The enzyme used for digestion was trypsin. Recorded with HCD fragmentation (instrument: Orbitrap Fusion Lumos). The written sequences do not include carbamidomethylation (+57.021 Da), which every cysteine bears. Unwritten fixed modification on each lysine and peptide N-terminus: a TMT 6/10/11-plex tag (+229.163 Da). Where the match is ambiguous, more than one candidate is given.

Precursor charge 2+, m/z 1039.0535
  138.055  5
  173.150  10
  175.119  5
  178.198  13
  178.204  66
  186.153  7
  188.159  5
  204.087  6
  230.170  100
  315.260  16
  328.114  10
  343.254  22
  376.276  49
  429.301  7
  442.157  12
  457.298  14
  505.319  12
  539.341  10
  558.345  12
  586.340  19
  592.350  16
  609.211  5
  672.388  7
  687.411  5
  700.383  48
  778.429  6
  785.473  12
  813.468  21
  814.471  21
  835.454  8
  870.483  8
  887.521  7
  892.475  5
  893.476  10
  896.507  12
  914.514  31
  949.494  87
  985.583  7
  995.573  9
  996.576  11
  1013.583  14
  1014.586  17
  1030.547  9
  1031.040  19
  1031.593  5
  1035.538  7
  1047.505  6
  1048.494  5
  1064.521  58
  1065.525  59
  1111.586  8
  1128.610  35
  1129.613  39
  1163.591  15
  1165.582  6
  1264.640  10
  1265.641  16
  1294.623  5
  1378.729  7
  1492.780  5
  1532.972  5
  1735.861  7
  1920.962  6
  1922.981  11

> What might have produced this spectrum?
  LNENLTVN(deam)GGGWSEK: high, 99%

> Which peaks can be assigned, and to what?
376.276 y1, 505.319 y2, 592.350 y3, 778.429 y4, 835.454 y5, 892.475 y6, 949.494 y7, 1064.521 y8, 1163.591 y9, 1264.640 y10, 343.254 b1, 457.298 b2, 586.340 b3, 700.383 b4, 813.468 b5, 914.514 b6, 1013.583 b7, 1128.610 b8, 1047.505 y8-NH3, 896.507 b6-H2O, 995.573 b7-H2O, 1111.586 b8-NH3, 315.260 a1, 429.301 a2, 558.345 a3, 672.388 a4, 785.473 a5, 985.583 a7, 1030.547 precursor-NH3++, 230.170 intact tag, 814.471 b5 isotope, 996.576 b7-H2O isotope, 1014.586 b7 isotope, 1031.040 precursor-NH3++ isotope, 1065.525 y8 isotope, 1129.613 b8 isotope, 1265.641 y10 isotope

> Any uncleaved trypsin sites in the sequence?
None were missed.

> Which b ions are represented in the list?
b1, b2, b3, b4, b5, b6, b7 and b8.

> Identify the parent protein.
Protein LYRIC (Mtdh, Q80WJ7), residues 274 to 288.